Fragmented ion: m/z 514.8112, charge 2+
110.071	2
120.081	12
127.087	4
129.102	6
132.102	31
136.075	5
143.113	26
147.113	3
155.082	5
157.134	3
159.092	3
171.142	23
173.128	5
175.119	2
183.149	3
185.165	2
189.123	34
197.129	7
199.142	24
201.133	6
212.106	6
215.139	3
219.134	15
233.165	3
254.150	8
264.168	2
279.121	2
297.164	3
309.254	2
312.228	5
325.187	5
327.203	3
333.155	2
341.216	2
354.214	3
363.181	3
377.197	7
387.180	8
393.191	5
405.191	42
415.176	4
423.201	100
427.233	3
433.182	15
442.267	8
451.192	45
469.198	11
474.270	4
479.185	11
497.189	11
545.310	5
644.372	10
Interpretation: VVIFGAGPVGL
Certainty: 99%
PTMs: none; Chemical formula: C50H81N11O12; Calculated monoisotopic mass: 1027.6066 Da; Error: +1.2 ppm; Matched intensity: 25%; Bonds covered: 6 of 10; Cleavage: one end was not made by the enzyme; Order not shown by the fragments: F4-A6, P8-V9
Assignments: 120.08 -> immonium F, 132.10 -> y1, 189.12 -> y2, 199.14 -> b2, 254.15 -> internal GPV, 312.23 -> b3, 325.19 -> internal AGPV, 333.16 -> internal FGAG, 442.27 -> y5, 644.37 -> b7

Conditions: Enzyme used for proteolysis: trypsin.